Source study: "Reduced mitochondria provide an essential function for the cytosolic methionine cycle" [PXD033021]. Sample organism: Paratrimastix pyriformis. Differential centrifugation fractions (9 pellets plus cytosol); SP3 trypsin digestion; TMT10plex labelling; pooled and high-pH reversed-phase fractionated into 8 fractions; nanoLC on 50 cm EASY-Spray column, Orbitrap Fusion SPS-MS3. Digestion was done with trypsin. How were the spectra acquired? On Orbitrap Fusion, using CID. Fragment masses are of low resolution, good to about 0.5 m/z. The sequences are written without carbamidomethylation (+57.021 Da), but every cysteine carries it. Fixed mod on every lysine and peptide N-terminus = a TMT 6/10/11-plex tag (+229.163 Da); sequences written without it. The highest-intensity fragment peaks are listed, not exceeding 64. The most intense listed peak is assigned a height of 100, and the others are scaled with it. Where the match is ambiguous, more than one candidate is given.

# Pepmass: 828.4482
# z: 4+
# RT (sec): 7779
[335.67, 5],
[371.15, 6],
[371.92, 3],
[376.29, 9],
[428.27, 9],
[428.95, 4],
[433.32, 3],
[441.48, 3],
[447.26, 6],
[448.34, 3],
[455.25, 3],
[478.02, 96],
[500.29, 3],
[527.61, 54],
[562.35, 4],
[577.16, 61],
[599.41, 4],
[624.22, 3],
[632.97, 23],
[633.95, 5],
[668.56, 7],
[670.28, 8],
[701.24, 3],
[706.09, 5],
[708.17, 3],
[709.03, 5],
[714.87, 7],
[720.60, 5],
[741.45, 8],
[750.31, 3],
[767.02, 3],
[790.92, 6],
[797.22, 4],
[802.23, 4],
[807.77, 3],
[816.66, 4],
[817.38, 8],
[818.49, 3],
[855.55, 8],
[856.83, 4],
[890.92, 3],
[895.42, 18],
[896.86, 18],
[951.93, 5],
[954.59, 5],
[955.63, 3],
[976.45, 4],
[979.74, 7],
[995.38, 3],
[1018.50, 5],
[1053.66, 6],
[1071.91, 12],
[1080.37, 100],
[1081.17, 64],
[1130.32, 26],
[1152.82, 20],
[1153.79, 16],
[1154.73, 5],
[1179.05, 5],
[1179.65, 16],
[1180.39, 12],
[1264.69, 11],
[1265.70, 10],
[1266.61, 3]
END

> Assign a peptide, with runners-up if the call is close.
- AAQVAANVVVPPFVPSGAAAPSTNDSTDAK: high

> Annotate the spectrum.
1080.37 y20++ or y8 | 478.02 b8++ | 577.16 b10++ | 527.61 b9++ | 632.97 y10++ | 1152.82 b10 | 1153.79 b10 13C | 1264.69 y10 | 1265.70 y10 13C | 428.27 b7++ | 376.29 y1 | 855.55 b7 | 670.28 b5 | 741.45 b6 | 447.26 y2 | 1053.66 b9 | 954.59 b8 | 1179.05 y22++ | 599.41 b4 | 562.35 y3 | 750.31 y5 | 955.63 b8 13C | 500.29 b3